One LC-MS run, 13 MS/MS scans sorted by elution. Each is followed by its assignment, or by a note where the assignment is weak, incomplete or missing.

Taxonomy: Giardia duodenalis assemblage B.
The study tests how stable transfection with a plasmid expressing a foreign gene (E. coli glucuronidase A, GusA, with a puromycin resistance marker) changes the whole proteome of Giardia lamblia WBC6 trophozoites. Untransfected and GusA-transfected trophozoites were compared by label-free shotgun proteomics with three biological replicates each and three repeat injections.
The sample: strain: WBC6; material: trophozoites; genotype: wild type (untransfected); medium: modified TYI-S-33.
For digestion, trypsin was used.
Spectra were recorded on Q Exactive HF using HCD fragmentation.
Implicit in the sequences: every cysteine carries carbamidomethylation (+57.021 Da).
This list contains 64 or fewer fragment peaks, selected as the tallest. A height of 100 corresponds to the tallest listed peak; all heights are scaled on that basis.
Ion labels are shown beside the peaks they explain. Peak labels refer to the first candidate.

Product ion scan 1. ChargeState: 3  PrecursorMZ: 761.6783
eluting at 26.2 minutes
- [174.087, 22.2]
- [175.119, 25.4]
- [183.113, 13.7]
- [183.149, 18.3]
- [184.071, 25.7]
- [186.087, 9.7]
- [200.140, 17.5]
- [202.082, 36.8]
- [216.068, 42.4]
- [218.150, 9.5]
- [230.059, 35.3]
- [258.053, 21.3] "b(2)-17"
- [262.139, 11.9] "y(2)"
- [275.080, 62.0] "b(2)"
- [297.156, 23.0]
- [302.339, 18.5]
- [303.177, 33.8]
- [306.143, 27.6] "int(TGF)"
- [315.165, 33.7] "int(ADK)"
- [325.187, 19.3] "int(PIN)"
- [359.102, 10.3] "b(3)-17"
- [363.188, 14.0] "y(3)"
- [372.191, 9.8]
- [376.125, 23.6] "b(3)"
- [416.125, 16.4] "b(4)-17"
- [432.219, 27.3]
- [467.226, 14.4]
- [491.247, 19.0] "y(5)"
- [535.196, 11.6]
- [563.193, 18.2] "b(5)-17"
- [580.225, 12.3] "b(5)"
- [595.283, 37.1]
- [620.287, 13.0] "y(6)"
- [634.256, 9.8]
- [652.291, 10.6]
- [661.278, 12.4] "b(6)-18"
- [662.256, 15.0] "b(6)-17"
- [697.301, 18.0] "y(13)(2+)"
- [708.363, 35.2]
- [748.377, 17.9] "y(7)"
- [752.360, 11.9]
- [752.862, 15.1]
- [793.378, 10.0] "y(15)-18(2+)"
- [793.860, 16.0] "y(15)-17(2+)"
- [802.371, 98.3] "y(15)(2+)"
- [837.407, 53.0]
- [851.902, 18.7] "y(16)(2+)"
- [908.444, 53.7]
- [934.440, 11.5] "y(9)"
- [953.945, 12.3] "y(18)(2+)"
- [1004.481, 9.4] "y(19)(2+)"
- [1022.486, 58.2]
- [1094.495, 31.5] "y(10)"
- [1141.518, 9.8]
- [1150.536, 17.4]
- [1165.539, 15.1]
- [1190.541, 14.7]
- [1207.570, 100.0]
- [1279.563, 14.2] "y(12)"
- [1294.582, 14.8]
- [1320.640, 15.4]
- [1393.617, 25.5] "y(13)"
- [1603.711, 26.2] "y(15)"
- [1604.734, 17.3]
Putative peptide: CNTGFVPINGQCADKEGATDK picked at isotope +1 (0.99)
Residues whose order the peaks leave open: C1-N2, G4-F5, P7-I8, G10-Q11, A13-D14, G17-A18, D20-K21

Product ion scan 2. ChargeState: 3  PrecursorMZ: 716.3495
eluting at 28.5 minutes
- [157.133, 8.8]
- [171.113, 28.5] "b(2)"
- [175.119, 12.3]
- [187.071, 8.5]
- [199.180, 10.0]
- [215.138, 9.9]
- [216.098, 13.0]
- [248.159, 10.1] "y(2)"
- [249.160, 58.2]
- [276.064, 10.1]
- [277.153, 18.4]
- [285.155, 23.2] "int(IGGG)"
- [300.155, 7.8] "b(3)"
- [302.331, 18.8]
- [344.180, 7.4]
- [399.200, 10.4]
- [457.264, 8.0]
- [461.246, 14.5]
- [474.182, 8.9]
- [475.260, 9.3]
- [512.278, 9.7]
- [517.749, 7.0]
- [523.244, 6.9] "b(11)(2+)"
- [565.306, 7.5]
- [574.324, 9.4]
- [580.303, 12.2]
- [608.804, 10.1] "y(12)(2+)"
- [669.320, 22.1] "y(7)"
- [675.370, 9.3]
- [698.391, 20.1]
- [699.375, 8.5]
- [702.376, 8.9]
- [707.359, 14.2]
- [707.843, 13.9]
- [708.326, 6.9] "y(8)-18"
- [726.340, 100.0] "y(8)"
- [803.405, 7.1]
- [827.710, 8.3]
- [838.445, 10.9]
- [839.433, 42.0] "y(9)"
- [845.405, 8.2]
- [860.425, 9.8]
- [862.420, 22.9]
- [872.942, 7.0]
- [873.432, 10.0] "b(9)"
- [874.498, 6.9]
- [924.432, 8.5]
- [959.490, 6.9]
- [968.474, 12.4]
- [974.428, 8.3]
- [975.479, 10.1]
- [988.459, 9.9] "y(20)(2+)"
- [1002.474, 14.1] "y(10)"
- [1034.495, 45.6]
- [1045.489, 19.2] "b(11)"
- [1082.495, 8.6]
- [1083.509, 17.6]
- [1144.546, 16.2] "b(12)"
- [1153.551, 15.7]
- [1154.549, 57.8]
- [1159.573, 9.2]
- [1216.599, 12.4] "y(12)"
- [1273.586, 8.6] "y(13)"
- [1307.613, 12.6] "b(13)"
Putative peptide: AVEGSSDKVGDVYIGGGSGYTK picked at isotope +1 (0.90)
Residues whose order the peaks leave open: A1-V2, G4-V9, G16-Y20, T21-K22

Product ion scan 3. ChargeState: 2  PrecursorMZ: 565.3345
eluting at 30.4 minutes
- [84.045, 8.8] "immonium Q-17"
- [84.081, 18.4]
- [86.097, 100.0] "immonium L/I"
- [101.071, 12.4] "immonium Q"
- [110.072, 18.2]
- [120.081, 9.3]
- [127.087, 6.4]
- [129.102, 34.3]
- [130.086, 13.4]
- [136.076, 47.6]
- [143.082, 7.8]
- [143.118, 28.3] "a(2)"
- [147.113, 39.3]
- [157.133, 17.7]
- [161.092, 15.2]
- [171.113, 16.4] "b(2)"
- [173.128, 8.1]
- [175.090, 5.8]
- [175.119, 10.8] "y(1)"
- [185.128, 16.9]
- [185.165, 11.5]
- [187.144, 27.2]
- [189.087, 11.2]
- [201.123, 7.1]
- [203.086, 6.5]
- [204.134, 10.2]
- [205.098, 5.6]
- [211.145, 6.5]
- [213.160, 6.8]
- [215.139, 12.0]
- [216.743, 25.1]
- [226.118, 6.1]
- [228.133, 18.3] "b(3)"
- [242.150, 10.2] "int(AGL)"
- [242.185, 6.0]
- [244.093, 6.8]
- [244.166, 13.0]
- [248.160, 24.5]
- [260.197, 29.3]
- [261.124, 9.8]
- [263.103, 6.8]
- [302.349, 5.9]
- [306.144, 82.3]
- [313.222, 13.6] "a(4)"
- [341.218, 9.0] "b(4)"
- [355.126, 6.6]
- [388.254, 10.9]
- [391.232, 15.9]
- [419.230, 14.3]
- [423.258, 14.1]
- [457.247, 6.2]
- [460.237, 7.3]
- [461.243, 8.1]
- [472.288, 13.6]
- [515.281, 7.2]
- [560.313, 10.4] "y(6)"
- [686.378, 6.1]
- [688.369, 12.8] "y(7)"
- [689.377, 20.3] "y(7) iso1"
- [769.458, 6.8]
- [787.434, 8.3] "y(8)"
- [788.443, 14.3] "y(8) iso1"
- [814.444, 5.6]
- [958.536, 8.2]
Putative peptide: VAGLVQAVASGR picked at isotope +2 (0.80)

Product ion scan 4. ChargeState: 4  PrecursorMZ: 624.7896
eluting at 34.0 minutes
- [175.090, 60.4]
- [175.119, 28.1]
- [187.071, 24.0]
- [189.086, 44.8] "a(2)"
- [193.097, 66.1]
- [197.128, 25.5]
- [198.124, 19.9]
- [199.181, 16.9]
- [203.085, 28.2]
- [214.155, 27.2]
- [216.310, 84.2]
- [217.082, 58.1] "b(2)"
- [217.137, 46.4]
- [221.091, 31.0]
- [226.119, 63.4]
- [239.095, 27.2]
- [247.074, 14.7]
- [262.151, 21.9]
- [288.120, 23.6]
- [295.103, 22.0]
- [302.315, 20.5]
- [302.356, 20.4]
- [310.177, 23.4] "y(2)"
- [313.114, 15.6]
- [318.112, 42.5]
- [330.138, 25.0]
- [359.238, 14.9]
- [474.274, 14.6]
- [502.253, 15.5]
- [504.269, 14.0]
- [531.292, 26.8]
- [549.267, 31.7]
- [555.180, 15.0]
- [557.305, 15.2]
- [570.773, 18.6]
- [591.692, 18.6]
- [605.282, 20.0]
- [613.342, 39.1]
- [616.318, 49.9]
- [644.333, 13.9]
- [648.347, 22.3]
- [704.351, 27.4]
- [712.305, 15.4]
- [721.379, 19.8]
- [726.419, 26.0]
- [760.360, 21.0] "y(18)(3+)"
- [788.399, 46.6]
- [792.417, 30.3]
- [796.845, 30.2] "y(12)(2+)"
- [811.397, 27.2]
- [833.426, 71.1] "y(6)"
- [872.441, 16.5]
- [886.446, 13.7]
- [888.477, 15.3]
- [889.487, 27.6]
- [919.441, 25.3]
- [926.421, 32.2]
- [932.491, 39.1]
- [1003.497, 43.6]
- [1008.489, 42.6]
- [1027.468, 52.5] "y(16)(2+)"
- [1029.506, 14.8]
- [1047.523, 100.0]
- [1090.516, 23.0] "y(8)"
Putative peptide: TDPQYGLKPMNCPCHCLLYK picked at isotope +1 (0.70)

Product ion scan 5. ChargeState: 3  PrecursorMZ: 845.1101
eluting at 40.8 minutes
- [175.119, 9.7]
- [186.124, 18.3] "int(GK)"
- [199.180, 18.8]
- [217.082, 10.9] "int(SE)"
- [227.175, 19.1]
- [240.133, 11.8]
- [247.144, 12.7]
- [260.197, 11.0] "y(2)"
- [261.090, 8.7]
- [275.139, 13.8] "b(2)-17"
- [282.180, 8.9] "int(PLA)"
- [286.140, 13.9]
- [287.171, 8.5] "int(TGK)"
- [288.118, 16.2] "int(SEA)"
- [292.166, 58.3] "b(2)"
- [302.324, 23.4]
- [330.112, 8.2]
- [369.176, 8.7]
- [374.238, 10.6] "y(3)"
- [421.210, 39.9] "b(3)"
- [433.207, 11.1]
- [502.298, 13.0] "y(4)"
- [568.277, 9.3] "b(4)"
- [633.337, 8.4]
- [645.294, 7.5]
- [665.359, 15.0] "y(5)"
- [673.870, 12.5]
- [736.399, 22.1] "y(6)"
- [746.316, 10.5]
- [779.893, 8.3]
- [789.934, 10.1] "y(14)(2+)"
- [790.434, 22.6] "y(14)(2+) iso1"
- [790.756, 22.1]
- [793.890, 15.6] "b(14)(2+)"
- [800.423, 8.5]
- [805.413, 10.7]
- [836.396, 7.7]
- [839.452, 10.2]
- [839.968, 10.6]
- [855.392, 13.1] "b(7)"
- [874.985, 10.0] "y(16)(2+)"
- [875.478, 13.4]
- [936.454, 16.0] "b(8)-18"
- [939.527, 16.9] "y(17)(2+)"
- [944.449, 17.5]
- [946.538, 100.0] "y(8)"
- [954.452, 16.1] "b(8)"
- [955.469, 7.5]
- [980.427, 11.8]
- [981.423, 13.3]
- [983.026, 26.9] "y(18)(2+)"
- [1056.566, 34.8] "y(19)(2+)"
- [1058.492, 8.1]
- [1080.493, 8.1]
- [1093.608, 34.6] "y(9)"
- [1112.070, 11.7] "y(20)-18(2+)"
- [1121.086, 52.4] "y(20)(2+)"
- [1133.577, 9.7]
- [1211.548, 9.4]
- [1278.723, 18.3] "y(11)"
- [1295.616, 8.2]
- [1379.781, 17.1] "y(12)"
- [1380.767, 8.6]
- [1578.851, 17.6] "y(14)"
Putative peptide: YKEFSEAVAQTGKFPLAYQNLK picked at isotope +1 (0.99)
Residues whose order the peaks leave open: Y1-K2, A9-Q10, G12-K13, P15-L16, L21-K22

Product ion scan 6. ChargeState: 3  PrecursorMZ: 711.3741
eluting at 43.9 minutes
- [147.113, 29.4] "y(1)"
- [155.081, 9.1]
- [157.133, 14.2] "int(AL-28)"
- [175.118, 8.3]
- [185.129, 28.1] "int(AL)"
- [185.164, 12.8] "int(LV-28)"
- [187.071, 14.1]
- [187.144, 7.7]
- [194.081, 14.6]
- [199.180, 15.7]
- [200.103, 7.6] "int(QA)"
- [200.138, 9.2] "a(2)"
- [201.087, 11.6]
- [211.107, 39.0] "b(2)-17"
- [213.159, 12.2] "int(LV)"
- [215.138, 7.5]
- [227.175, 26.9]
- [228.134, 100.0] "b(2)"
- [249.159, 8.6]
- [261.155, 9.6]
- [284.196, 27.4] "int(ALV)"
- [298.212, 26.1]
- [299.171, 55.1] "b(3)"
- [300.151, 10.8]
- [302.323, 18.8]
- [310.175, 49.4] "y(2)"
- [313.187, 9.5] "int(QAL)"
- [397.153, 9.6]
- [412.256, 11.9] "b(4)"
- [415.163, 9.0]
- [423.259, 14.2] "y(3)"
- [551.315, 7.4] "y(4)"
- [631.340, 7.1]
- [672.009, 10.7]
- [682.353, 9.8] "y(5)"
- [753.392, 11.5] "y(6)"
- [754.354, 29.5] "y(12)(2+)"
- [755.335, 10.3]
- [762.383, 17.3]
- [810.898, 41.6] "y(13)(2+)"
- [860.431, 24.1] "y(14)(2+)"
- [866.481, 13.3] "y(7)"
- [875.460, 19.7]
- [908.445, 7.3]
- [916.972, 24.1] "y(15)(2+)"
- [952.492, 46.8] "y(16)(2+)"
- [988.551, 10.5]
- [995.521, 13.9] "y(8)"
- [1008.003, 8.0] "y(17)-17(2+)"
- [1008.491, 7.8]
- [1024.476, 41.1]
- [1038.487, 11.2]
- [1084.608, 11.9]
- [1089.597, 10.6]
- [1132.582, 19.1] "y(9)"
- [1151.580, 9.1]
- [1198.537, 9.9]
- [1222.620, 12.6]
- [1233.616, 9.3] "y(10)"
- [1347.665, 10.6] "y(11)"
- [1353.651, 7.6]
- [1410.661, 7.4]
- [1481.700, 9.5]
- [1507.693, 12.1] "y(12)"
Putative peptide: VQALVLCNTHELAMQIYK picked at isotope +1 (0.99)
Residues whose order the peaks leave open: V1-Q2

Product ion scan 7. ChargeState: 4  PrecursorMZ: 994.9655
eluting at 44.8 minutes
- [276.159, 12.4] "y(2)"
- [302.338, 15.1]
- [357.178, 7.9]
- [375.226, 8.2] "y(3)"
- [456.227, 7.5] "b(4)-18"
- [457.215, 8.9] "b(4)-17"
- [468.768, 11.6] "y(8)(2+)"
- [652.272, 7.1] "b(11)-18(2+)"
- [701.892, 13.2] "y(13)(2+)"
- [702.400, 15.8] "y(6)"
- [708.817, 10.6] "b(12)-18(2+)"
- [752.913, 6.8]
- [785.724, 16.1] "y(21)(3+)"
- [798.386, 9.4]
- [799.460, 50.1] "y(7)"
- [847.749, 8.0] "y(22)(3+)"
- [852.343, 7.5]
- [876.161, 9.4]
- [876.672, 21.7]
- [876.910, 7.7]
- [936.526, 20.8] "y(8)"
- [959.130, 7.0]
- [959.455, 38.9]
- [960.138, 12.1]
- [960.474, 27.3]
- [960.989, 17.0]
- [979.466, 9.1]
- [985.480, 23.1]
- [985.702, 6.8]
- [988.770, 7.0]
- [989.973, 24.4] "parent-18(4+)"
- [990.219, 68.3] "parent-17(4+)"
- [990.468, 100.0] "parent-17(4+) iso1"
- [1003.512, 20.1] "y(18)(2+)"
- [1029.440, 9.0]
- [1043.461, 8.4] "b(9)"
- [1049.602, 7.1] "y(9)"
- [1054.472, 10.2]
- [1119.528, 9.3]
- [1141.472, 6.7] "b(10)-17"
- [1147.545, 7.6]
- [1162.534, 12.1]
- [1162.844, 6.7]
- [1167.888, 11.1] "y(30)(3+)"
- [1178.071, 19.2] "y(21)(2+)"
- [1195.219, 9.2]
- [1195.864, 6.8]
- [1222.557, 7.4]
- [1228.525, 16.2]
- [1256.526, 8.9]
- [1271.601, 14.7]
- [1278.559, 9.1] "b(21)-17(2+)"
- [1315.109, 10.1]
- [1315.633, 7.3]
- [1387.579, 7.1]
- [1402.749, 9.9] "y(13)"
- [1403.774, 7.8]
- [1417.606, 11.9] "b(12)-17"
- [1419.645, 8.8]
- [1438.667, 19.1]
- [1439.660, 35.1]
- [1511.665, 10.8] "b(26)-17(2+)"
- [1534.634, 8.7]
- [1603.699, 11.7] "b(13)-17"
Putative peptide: QPFTPYGDHDYLWPDHCVQDTPGAQLHPDLVVEK picked at isotope +2 (0.90)
Residues whose order the peaks leave open: Q1-T4, P5-H9, D10-L12, P14-H16, C17-T21, P22-Q25, D29-V31, E33-K34

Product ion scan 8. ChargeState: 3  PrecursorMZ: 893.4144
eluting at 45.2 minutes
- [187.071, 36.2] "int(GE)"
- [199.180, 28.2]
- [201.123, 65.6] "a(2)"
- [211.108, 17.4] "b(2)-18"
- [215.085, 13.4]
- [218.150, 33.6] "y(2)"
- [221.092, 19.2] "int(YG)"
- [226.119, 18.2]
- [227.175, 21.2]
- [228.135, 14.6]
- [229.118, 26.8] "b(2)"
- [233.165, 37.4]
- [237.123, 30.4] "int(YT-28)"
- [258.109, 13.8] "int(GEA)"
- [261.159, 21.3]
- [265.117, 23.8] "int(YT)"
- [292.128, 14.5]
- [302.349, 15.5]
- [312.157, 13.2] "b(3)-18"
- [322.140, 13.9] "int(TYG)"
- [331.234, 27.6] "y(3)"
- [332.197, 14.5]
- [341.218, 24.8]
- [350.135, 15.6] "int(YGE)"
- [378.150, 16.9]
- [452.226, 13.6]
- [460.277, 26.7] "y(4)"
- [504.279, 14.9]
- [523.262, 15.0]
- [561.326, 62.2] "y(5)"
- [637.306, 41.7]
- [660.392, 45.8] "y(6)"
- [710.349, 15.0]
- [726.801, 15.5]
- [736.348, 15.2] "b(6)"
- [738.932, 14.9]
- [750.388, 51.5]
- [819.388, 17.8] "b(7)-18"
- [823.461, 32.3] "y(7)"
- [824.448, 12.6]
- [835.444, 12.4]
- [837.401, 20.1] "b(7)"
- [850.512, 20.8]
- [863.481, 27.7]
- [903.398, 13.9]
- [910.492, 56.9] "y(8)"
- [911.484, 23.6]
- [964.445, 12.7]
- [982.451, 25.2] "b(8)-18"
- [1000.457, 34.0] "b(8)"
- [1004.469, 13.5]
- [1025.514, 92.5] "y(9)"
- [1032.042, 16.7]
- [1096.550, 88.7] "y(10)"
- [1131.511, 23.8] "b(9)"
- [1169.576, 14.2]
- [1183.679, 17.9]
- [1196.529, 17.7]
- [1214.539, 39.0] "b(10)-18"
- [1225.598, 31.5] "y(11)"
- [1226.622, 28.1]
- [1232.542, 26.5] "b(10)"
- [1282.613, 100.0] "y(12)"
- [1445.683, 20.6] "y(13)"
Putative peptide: EVTDKYTYMTYGEADSYVTELAK picked at isotope +1 (0.99)
Residues whose order the peaks leave open: E1-V2, T3-Y6, A22-K23

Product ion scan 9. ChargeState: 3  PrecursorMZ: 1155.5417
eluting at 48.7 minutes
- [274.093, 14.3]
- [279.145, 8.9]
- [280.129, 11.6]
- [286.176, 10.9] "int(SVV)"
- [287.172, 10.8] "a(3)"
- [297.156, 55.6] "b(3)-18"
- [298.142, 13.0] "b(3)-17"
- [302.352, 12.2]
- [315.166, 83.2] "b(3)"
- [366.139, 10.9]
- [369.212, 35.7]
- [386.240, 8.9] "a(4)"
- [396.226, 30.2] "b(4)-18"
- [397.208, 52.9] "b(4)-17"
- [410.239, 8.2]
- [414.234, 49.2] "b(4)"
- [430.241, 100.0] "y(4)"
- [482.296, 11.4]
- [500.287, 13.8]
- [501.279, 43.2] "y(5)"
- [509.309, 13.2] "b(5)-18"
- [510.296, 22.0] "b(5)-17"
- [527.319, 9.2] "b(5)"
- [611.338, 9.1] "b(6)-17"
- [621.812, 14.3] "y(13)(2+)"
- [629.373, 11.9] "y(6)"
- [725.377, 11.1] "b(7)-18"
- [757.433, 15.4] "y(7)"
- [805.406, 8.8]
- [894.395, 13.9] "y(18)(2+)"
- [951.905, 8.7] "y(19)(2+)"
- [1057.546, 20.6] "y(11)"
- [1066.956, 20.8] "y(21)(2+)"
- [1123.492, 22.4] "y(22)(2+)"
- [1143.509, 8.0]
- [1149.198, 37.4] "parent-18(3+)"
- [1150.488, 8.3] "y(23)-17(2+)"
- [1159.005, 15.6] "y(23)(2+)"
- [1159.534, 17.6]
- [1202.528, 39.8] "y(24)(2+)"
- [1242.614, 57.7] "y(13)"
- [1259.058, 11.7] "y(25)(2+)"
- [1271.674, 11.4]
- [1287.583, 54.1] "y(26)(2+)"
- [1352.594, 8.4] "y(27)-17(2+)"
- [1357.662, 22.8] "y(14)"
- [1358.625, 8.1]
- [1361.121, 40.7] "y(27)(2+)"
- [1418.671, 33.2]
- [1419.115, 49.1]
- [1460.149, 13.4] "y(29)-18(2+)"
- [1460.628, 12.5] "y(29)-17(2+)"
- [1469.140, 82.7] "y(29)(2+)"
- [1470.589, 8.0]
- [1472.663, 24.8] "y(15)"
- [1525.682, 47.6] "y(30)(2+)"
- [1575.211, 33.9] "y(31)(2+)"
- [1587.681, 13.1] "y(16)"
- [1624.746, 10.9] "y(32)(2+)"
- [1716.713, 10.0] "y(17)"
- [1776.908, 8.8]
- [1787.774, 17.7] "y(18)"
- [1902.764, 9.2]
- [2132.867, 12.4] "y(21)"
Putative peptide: QSVVITDFGLSALTEDAEDDDGQGGGEQKAPGTR picked at isotope +1 (0.99)
Residues whose order the peaks leave open: Q1-S2, T6-D7, T14-E15, G22-Q23, G24-E27, P31-R34

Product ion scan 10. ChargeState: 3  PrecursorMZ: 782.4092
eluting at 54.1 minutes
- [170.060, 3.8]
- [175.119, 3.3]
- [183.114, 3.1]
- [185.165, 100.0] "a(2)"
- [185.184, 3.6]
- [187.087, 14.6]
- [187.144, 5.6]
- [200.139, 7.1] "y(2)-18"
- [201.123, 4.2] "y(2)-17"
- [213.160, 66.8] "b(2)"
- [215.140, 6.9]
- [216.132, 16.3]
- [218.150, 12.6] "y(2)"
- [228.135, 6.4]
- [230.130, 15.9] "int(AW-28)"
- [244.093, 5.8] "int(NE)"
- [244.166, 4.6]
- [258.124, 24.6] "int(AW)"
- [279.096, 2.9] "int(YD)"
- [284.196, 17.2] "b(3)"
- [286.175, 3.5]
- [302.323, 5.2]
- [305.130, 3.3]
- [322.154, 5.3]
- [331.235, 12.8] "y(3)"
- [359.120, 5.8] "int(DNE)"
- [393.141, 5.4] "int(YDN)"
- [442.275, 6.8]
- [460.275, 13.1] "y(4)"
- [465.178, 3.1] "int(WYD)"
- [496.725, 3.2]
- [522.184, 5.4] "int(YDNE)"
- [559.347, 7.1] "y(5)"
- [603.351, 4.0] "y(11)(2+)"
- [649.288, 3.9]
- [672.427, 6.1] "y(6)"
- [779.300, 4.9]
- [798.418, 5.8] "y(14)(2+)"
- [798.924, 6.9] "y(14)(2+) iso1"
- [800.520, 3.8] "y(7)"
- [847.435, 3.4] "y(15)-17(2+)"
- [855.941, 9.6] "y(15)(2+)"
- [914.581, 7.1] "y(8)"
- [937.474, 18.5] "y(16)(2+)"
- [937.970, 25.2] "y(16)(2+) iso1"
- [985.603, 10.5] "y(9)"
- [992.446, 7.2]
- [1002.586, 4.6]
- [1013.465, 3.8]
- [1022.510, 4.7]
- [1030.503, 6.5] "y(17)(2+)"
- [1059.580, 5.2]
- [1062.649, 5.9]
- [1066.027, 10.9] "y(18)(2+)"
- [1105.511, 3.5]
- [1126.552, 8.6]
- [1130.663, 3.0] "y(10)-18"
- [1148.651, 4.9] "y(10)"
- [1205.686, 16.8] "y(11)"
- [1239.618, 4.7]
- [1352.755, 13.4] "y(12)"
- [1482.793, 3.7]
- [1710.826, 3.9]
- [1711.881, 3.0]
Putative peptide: LVAWYDNEFGYANKLVELAK picked at isotope +2 (0.99)
Residues whose order the peaks leave open: L1-V2, N7-E8, A19-K20

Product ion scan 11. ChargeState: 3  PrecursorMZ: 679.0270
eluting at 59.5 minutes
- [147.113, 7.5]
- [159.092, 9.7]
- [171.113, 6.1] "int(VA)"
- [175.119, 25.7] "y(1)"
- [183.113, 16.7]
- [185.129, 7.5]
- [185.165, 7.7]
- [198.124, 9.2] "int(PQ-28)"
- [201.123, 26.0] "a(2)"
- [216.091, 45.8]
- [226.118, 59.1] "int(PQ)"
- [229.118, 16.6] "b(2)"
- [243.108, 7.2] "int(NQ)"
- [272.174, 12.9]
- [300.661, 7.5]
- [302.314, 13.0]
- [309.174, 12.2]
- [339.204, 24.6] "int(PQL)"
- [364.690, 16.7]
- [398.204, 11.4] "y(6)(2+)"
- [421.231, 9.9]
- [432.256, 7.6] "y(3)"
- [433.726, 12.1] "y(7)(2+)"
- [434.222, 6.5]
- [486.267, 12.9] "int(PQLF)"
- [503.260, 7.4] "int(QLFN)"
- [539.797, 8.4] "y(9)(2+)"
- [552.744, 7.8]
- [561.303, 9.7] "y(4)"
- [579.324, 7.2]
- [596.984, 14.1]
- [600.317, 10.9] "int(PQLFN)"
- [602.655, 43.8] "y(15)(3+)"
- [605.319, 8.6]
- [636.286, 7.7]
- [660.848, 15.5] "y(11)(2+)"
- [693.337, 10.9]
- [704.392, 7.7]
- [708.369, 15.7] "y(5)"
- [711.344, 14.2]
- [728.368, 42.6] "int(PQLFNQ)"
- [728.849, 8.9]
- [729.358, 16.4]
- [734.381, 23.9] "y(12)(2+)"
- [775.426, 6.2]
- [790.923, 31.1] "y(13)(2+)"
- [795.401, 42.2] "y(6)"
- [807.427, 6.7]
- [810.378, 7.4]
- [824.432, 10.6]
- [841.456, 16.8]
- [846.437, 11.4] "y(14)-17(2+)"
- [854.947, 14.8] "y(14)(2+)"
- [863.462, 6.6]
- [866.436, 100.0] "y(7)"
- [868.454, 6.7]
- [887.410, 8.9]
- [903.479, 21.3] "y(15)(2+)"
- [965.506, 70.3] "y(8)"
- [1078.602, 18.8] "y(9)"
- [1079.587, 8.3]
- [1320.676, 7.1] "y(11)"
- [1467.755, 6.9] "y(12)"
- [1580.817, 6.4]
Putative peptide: LDPQLFNQLVASFEKER picked at isotope +1 (0.99)
Residues whose order the peaks leave open: L1-D2, N7-Q8, K15-E16

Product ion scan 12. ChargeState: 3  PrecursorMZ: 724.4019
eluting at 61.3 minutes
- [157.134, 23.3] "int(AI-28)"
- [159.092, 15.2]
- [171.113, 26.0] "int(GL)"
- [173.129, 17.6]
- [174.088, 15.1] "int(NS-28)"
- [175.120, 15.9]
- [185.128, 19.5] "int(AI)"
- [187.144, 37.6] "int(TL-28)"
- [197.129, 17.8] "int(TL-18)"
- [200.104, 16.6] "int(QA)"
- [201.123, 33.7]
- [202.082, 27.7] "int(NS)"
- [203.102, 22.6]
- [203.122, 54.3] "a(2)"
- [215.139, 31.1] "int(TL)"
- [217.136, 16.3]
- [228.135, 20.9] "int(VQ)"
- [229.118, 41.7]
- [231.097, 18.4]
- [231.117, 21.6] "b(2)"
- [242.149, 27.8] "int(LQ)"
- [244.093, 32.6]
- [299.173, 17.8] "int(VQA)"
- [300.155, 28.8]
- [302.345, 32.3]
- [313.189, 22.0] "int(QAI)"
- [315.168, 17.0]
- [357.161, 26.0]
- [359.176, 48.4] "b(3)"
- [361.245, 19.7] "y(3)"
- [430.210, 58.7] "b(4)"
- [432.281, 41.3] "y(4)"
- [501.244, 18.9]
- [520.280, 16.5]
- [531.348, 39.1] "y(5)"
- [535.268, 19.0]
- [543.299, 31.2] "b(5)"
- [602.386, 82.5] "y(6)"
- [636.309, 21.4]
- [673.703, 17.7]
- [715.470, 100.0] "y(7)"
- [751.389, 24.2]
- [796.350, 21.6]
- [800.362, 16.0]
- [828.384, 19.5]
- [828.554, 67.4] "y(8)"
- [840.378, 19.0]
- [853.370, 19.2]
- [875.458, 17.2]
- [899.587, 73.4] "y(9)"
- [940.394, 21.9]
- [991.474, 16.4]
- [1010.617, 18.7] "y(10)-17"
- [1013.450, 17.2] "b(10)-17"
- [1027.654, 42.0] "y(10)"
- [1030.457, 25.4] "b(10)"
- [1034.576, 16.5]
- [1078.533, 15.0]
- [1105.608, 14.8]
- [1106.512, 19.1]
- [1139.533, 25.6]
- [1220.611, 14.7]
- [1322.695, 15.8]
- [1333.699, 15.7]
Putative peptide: MVQAINDNSGLQAILAVATLK picked at isotope +1 (0.99)
Residues whose order the peaks leave open: M1-V2, N6-G10, T19-K21

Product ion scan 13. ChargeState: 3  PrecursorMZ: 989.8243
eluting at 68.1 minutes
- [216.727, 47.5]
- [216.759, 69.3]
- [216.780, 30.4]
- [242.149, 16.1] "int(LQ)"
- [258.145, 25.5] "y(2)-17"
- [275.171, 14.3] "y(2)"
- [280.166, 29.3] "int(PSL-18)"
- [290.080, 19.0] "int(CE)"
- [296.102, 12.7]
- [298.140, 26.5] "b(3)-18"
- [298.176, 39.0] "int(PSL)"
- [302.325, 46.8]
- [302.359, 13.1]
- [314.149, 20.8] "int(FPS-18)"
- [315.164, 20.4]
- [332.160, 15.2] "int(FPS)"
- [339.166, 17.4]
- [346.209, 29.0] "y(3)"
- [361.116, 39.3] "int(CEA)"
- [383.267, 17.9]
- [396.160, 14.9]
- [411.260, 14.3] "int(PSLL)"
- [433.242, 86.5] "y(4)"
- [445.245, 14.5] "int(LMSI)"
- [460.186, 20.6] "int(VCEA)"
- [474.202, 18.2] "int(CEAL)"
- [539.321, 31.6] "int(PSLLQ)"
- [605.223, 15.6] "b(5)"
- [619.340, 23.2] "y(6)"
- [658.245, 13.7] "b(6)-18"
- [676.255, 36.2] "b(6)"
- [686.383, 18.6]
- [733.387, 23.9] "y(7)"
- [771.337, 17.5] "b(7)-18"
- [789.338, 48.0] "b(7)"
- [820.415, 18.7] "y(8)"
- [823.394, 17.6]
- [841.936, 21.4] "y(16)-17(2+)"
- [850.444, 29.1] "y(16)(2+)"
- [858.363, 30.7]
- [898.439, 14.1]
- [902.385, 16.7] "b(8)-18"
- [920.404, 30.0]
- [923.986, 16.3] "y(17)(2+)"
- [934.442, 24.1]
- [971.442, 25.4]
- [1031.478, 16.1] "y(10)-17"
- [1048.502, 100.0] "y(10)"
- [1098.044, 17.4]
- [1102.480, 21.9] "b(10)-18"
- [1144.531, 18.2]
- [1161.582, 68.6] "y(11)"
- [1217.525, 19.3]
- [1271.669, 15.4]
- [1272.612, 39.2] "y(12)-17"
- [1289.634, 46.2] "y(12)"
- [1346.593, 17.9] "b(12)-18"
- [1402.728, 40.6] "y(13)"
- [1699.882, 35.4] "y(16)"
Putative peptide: DTVCEALMSIFPSLLQINNSNSVSAQK picked at isotope +1 (0.99)
Residues whose order the peaks leave open: D1-E5, M8-I10, P12-L14, S22-V23, Q26-K27